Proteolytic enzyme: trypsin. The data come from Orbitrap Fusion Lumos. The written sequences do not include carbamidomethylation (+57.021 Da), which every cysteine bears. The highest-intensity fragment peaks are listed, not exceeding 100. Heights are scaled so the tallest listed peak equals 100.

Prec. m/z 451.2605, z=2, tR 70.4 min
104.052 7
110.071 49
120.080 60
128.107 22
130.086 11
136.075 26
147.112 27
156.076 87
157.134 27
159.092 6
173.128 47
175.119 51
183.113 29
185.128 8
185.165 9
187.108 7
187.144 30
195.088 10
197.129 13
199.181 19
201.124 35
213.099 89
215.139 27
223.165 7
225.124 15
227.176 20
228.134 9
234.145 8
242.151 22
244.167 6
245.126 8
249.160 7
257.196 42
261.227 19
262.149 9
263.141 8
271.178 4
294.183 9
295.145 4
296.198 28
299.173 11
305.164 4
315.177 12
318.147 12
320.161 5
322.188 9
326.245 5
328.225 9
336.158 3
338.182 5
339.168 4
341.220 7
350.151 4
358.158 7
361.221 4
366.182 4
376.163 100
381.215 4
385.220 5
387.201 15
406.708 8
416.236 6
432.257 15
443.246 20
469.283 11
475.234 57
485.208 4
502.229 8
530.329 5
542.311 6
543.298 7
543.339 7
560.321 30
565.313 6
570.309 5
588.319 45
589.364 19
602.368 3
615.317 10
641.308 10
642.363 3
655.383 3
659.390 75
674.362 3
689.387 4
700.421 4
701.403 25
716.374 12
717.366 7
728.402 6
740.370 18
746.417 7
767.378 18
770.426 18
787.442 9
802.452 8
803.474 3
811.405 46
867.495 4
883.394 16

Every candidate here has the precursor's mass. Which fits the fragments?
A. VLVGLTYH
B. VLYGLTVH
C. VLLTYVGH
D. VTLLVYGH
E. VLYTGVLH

VTLLVYGH, option D. Matches among the b and y ions: 2 for A, 3 for B, 5 for C, 8 for D and 2 for E.

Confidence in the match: 99%
Ion assignments: {"376.16": "y3", "213.10": "y2", "156.08": "y1", "475.23": "y4", "110.07": "imm(H)", "173.13": "a2", "588.32": "y5", "201.12": "b2", "183.11": "b2-18", "296.20": "b3-18", "136.08": "imm(Y)", "701.40": "y6", "195.09": "y2-18", "328.23": "internal-TLL", "802.45": "y7", "326.25": "internal-LLV", "320.16": "internal-VYG"}